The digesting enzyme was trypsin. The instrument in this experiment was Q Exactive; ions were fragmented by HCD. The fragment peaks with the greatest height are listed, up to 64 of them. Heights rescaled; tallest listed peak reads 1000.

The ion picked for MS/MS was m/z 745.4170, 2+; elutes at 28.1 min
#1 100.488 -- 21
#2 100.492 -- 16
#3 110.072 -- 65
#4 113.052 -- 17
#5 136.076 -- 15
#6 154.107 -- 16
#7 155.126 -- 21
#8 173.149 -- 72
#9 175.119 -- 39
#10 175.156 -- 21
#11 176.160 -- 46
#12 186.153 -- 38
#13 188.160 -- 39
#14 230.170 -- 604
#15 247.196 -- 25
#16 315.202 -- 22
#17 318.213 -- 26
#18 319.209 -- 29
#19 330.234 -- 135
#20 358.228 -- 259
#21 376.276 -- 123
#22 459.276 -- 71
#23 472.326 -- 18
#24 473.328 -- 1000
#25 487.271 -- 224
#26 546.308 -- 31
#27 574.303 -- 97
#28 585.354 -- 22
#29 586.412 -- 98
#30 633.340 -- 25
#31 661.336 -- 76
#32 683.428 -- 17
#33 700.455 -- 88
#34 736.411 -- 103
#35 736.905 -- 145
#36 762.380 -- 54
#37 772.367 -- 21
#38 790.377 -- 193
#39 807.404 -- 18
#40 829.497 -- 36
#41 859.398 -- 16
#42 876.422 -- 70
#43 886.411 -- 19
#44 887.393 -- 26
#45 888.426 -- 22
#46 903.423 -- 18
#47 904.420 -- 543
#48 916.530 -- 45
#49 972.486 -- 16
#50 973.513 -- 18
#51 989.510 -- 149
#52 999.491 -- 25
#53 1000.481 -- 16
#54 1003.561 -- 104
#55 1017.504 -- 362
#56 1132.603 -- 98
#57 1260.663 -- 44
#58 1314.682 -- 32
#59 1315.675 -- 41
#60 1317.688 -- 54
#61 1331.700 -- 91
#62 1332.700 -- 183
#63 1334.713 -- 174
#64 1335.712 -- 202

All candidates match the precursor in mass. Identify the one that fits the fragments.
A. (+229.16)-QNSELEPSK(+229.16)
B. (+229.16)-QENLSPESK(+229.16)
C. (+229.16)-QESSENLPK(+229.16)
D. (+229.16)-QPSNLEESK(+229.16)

C

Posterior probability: 0.99
Peak labels: 230.170 -> whole tag, 330.234 -> a1, 358.228 -> b1, 376.276 -> y1, 459.276 -> a2, 473.328 -> y2, 487.271 -> b2, 546.308 -> a3, 574.303 -> b3, 586.412 -> y3, 633.340 -> a4, 661.336 -> b4, 683.428 -> y4-NH3, 700.455 -> y4, 736.411 -> precursor-H2O^2, 736.905 -> precursor-NH3^2, 762.380 -> a5, 772.367 -> b5-H2O, 790.377 -> b5, 829.497 -> y5, 876.422 -> a6, 886.411 -> b6-H2O, 887.393 -> b6-NH3, 904.420 -> b6, 916.530 -> y6, 989.510 -> a7, 999.491 -> b7-H2O, 1000.481 -> b7-NH3, 1003.561 -> y7, 1017.504 -> b7, 1132.603 -> y8